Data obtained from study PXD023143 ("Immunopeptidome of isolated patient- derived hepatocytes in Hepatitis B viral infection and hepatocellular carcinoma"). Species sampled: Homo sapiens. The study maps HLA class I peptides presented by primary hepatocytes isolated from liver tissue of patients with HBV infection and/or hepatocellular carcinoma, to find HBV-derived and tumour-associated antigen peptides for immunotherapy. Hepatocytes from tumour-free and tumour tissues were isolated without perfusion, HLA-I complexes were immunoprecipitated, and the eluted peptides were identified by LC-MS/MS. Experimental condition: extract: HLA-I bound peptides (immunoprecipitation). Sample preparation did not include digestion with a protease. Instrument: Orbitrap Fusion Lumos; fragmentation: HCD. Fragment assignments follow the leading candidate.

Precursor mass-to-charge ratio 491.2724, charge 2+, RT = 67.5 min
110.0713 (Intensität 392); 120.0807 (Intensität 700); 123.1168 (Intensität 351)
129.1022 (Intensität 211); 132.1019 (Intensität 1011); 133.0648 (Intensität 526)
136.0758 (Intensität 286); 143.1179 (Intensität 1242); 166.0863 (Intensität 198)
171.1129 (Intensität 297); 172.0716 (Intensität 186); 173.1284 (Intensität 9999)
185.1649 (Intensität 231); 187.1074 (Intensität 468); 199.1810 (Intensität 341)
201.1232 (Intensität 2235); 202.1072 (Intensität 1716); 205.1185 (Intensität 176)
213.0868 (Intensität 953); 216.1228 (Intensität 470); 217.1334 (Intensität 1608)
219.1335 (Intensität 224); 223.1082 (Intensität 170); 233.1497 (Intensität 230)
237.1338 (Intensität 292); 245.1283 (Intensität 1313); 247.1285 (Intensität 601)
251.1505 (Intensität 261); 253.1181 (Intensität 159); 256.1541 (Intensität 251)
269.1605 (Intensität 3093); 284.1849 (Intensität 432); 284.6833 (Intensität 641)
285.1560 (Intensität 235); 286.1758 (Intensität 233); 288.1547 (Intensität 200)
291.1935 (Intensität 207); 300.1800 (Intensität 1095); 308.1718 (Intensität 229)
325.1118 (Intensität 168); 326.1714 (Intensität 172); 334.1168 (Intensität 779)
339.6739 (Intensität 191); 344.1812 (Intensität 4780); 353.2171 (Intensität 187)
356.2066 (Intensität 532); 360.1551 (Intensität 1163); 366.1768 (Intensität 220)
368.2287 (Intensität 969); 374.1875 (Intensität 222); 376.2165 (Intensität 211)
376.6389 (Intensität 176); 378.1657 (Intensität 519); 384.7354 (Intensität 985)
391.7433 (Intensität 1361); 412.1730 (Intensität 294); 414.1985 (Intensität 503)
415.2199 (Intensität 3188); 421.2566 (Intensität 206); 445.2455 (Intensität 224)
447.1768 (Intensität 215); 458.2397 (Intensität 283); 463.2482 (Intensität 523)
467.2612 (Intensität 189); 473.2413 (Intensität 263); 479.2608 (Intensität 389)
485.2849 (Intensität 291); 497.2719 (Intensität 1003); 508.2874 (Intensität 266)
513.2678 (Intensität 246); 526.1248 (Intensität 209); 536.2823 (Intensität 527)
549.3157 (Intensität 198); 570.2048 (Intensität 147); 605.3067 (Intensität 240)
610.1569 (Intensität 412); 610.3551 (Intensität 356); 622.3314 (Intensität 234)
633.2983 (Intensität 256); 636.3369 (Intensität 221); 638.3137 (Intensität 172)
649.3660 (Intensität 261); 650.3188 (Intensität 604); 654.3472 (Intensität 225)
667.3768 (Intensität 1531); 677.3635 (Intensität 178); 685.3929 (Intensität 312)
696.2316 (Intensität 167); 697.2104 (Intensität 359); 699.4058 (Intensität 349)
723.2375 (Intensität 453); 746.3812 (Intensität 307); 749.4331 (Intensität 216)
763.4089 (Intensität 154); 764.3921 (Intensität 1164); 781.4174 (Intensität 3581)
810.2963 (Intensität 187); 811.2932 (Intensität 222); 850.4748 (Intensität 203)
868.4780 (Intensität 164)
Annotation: 132.1019 is y1; 269.1605 is y2; 368.2287 is y3; 497.2719 is y4; 610.3551 is y5; 667.3768 is y6; 781.4174 is y7; 201.1232 is b2; 251.1505 is y2-H2O; 479.2608 is y4-H2O; 649.3660 is y6-H2O; 763.4089 is y7-H2O; 764.3921 is y7-NH3; 467.2612 is b5-H2O; 173.1284 is a2; 285.1560 is int. LNG; 366.1768 is int. EVH; 414.1985 is int. NGLE; 110.0713 is immonium H
Likeliest peptide: SLNGLEVHL
How sure: 99%
Also possible: none close
Mods: none
Protein match: BLOC-3 complex member HPS4 (HPS4, Q9NQG7)
Order taken from the database: S1-L2